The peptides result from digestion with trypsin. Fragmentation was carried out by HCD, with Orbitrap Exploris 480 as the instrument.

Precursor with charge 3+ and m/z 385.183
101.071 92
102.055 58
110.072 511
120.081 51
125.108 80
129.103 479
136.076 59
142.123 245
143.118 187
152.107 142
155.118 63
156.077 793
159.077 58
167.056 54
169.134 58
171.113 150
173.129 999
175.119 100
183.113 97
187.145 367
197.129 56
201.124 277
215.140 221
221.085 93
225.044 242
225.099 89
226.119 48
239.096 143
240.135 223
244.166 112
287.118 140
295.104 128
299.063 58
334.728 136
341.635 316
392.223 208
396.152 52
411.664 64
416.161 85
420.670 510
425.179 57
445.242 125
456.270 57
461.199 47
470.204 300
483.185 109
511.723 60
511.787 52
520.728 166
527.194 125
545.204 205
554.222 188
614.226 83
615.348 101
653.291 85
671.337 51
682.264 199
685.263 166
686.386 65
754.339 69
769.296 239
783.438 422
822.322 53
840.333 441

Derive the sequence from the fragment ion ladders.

Given a precursor m/z of 385.183 and a charge of 3+, the neutral mass equals 1152.527 Da.

y fragments, read from the C-terminus, starting with one water and one proton (19.018):
y1 156.077: +137.059 = H
y2 287.118: +131.041 = M
y3 416.161: +129.043 = E
y4 545.204: +129.043 = E
y5 682.264: +137.060 = H
y6 769.296: +87.032 = S
y7 840.333: +71.037 = A
Whole peptide (MH+) minus the last y ion: 313.20 = residues not identified by this step

Putting the steps together: (313.20 Da)ASHEEMH. This is not a full sequence.

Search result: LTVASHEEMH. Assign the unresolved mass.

Gap 313.20 -> LTV (313.200)
Total: 1152.523 Da calculated, 1152.527 Da from the precursor.

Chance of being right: 99%
Annotated peaks: y1 (156.077) | y2 (287.118) | y3 (416.161) | y4 (545.204) | y5 (682.264) | y5^2 (341.635) | y6 (769.296) | y7 (840.333) | y7^2 (420.670) | y8^2 (470.204) | y9^2 (520.728) | b2 (215.140) | y4-H2O (527.194) | y7-H2O (822.322) | y7-H2O^2 (411.664) | y8-H2O^2 (461.199) | y9-H2O^2 (511.723) | b2-H2O (197.129) | a2 (187.145) | internal VA-CO (143.118) | internal AS (159.077) | internal VA (171.113) | internal TV-CO (173.129) | internal TV-H2O (183.113) | internal TV (201.124) | internal SH (225.099) | internal HEE (396.152) | internal ASHE (425.179) | internal SHEE (483.185) | immonium E (102.055) | immonium H (110.072)